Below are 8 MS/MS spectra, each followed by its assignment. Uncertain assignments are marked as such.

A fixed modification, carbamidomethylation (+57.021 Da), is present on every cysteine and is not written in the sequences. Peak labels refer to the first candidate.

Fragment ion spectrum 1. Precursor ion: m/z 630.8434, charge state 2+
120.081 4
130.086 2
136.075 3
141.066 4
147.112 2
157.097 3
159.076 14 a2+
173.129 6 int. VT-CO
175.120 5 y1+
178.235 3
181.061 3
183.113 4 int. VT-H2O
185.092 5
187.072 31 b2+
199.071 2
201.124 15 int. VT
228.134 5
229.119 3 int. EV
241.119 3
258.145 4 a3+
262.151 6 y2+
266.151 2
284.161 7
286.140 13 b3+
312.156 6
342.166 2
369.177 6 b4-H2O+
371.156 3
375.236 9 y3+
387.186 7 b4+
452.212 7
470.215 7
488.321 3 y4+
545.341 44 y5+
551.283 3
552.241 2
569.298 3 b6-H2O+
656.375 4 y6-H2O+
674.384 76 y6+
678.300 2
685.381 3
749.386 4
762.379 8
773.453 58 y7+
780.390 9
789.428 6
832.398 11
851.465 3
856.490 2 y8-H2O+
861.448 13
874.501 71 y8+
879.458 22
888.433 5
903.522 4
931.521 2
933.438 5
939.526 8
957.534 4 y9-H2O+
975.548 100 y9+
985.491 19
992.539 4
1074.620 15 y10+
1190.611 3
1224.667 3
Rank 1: GEVTTVEGILSR
Chance of being right: 99%

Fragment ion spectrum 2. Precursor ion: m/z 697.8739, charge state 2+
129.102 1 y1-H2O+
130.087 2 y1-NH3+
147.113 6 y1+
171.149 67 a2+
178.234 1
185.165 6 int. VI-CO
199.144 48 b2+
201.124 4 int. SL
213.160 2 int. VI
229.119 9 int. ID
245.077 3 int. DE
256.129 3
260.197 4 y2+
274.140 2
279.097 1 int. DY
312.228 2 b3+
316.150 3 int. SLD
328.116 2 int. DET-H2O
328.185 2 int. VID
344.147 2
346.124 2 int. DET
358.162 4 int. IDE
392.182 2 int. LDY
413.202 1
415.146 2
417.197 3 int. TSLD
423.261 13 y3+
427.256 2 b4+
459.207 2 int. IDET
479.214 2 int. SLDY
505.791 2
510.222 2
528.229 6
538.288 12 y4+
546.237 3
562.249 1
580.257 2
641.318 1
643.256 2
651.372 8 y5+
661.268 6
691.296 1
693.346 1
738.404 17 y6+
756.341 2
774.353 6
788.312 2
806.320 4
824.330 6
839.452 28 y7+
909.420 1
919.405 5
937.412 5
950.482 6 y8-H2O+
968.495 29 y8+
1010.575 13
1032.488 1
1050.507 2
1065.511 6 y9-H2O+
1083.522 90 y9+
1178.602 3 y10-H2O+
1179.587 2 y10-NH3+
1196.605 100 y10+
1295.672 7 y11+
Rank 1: VVIDETSLDYIK
Chance of being right: 99%

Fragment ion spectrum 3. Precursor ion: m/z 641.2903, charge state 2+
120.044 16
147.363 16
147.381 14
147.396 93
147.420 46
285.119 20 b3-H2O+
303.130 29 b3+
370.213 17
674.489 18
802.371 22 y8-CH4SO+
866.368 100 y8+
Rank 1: SNTIASM(ox)EEAGR
Chance of being right: 60%

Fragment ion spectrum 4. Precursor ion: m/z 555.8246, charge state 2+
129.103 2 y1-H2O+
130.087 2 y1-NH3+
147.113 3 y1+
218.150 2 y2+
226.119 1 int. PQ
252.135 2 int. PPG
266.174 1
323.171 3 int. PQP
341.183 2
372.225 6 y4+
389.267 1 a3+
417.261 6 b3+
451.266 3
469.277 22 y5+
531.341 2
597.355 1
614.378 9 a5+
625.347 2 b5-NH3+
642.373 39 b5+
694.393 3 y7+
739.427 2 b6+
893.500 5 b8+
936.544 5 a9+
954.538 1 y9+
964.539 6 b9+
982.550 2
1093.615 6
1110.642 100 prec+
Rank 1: RFLPQPPGAK
Chance of being right: 99%

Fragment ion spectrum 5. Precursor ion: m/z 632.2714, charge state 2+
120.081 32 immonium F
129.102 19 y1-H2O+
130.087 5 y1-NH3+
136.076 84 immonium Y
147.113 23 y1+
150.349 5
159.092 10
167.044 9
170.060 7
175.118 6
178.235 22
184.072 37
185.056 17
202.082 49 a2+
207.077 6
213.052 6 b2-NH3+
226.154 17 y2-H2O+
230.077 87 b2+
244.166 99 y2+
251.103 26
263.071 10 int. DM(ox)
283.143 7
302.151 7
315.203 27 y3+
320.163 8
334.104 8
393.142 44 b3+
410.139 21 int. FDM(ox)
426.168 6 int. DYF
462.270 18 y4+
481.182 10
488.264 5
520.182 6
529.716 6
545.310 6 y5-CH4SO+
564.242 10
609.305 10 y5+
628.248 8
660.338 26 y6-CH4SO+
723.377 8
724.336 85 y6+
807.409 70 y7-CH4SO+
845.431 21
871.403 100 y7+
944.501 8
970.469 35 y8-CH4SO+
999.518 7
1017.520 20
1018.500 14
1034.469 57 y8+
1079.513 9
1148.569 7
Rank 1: NDYFDM(ox)FAPK
Chance of being right: 99%

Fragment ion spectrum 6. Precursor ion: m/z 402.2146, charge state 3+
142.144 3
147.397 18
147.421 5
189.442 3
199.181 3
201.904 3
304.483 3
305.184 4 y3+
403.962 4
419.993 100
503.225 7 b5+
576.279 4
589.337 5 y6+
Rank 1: SRGDSINAVGTK
Chance of being right: 90%

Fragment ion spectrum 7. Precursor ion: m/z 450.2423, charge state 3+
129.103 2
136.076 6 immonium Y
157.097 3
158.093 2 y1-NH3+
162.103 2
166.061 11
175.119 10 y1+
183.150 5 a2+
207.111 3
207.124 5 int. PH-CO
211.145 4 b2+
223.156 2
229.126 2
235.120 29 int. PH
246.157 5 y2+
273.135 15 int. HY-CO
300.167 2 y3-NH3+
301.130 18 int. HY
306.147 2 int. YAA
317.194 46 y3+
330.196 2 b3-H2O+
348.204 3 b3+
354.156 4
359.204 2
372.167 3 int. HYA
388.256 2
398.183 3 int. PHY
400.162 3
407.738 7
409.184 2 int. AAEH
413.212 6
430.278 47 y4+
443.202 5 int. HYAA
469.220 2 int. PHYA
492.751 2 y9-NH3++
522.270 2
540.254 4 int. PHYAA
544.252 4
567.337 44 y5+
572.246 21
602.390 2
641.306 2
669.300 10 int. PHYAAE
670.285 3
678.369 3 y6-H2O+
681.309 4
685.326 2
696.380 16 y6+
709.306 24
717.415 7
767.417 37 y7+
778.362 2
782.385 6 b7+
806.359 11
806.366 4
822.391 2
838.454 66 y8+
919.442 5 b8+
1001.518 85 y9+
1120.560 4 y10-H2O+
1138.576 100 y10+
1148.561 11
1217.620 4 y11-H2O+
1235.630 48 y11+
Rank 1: IPHYAAEHIAAR
Chance of being right: 99%

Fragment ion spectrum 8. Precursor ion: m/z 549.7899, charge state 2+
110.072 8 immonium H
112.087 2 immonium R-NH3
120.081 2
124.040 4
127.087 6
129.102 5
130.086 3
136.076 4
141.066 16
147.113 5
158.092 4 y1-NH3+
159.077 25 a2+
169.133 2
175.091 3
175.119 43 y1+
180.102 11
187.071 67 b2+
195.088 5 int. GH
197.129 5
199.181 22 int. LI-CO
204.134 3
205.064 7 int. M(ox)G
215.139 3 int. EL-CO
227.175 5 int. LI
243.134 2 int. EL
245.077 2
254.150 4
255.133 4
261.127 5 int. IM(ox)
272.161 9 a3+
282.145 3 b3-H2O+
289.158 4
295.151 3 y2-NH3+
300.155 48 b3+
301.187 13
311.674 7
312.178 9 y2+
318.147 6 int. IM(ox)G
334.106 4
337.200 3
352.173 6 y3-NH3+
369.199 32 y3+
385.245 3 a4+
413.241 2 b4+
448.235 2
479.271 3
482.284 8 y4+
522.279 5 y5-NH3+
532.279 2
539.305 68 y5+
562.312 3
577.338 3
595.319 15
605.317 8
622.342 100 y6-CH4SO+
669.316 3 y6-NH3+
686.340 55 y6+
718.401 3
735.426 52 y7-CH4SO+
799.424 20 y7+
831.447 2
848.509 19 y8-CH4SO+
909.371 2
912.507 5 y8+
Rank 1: GELIM(ox)GIGHR
Chance of being right: 99%

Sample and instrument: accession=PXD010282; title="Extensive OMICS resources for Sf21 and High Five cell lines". Species in the dataset: Spodoptera frugiperda and Trichoplusia ni. Digest: trypsin. The software merged each recognised isotope cluster into one peak at charge 1.